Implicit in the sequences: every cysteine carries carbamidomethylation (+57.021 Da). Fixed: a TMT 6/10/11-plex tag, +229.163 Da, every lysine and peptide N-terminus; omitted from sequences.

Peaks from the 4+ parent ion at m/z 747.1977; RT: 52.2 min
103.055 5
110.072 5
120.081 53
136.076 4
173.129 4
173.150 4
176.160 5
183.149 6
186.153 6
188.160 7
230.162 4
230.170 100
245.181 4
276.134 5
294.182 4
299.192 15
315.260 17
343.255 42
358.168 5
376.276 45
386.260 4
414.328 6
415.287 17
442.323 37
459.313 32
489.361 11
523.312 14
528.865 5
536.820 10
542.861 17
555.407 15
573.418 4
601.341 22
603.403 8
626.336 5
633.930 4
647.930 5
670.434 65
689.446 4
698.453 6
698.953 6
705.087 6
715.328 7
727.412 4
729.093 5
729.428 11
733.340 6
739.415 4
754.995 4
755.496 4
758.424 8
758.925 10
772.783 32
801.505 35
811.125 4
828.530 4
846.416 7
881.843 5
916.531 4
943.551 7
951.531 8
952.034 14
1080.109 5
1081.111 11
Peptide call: LVIN[+0.9840]GKPITIFQ[+0.9840]ERDPTNIK
Confidence in the match: 0.85
Alternatives: LVIN[+0.9840]GKPITIFQERDPTNIK with an M+1 precursor (prob. 0.10)
The extra dalton could be deamidation or an isotope peak.
Formula: C128[13C]12H232N29[15N]3O38; Monoisotopic mass: 2984.7519 Da; Precursor error: +3.3 ppm; Intensity explained: 74%; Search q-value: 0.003; Order not fixed by the main ion series: G5-K6, P7-I8, P16-T17
Peak identities (first sequence): 376.276: y1, 489.361: y2, 245.181: y2²⁺, 603.403: y3, 801.505: y5, 916.531: y6, 536.820: y7²⁺, 601.341: y8²⁺, 951.531: y14²⁺, 772.783: y16³⁺, 811.125: y17³⁺, 881.843: y19³⁺, 343.255: b1, 442.323: b2, 555.407: b3, 670.434: b4, 542.861: b6²⁺, 647.930: b8²⁺, 698.453: b9²⁺, 754.995: b10²⁺, 828.530: b11²⁺, 729.093: b15³⁺, 689.446: b9-H2O²⁺, 315.260: a1, 414.328: a2, 415.287: internal-GK, 120.081: immonium F, 230.170: tag ion, 698.953: b9²⁺ 13C, 729.428: b15³⁺ 13C, 755.496: b10²⁺ 13C, 952.034: y14²⁺ 13C

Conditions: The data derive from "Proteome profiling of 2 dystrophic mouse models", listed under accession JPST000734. The biological source of the sample is Mus musculus. Recorded for this sample: strain: C57BL/6 background; material: tibialis anterior muscle; health: mixed: healthy and Duchenne muscular dystrophy models; time: 16 weeks of age; multiplexed genotypes: wild type, mdx, mdx52 (3 mice each); fraction: IEF fraction 66. Enzyme used for proteolysis: trypsin. Instrument: Q Exactive, HCD.